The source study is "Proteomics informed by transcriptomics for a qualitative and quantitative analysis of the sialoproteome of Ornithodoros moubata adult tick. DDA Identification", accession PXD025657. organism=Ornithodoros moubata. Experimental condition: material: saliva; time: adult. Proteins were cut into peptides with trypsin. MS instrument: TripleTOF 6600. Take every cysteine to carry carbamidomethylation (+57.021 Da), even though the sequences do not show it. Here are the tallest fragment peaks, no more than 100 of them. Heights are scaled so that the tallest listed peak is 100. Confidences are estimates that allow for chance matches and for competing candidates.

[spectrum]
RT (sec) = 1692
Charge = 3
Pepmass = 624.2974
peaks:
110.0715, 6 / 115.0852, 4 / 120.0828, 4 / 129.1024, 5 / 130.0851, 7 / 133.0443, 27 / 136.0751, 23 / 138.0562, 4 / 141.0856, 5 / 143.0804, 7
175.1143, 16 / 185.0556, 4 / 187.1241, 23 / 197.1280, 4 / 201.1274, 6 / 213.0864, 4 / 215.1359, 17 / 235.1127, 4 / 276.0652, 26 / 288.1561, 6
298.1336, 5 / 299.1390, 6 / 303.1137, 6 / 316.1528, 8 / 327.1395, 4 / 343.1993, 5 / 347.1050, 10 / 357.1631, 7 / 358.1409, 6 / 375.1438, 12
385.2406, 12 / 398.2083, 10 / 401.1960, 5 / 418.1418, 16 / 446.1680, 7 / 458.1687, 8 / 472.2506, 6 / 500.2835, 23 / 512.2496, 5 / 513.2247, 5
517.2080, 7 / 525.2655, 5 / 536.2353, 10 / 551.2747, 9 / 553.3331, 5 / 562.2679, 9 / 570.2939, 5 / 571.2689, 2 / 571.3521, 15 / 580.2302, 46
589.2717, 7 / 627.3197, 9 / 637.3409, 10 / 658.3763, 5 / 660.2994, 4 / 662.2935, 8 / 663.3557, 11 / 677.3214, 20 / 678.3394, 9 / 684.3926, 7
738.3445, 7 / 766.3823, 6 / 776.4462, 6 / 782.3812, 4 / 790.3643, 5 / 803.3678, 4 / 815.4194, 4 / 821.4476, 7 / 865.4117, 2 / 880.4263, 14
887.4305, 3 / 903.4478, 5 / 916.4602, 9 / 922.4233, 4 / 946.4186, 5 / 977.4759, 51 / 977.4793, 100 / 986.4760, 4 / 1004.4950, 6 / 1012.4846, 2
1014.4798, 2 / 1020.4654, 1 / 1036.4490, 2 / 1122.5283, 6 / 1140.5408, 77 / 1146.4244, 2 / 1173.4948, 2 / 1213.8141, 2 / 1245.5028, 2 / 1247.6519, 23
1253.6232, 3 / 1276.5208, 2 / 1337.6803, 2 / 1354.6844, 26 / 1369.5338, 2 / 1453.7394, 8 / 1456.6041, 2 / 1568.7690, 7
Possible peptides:
- AACDVTIYPNEHPIDR - 0.99
PTMs: only the fixed ones | Elemental formula: C80H123N23O27S | Precursor mass error: +1.3 ppm | Explained intensity: 42% | Bond coverage: 11 of 15 | Source protein: Glyoxylate reductase/hydroxypyruvate reductase (A0A1Z5L9F8) | Species: Ornithodoros moubata | Neutral mass: 1869.870 Da
Fragment matches: {"imm H": 110.0715, "a2": 115.0852, "imm C(cam)": 133.0443, "imm Y": 136.0751, "b2": 143.0804, "b3": 303.1137, "internal-DVT": 316.1528, "b4": 418.1418, "internal-ACDV": 446.1680, "y4": 500.2835, "b5": 517.2080, "y9-NH3 2+": 562.2679, "y10 2+": 627.3197, "y5": 637.3409, "y6": 766.3823, "y7": 880.4263, "y8": 977.4793, "y9-H2O": 1122.5283, "y9": 1140.5408, "y10": 1253.6232, "y11": 1354.6844, "y12": 1453.7394, "y13": 1568.7690}